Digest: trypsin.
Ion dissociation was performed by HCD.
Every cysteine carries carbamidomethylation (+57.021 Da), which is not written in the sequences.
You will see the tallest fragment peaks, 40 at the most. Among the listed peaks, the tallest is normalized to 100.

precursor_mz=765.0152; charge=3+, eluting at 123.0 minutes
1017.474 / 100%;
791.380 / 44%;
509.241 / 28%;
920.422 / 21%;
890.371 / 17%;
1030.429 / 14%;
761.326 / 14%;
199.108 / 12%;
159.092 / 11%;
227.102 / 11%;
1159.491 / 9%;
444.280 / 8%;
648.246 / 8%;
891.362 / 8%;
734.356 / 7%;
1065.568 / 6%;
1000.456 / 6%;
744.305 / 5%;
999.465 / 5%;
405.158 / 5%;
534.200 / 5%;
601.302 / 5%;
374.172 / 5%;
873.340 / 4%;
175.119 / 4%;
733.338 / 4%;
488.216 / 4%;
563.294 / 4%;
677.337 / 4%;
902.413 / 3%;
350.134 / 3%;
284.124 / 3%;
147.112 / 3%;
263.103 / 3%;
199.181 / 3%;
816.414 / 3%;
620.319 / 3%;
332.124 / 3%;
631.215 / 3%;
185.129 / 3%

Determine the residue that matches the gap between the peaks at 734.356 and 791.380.
The gap amounts to 57.024; the matching residue is glycine (G) at residue mass 57.021.

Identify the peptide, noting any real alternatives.
CPFENIEWTVPEGGGGPQYR
Reliability: very strong

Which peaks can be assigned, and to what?
175.119 y1; 563.294 y4; 620.319 y5; 677.337 y6; 734.356 y7; 791.380 y8; 920.422 y9; 1017.474 y10; 509.241 y10++; 405.158 b3; 534.200 b4; 648.246 b5; 761.326 b6; 890.371 b7; 902.413 y9-H2O; 999.465 y10-H2O; 1000.456 y10-NH3; 631.215 b5-NH3; 744.305 b6-NH3; 873.340 b7-NH3; 1159.491 b9-H2O; 733.338 a6; 199.108 int PE-CO; 227.102 int PE; 284.124 int PEG; 374.172 int PFE; 488.216 int PFEN; 601.302 int PFENI; 159.092 Imm-W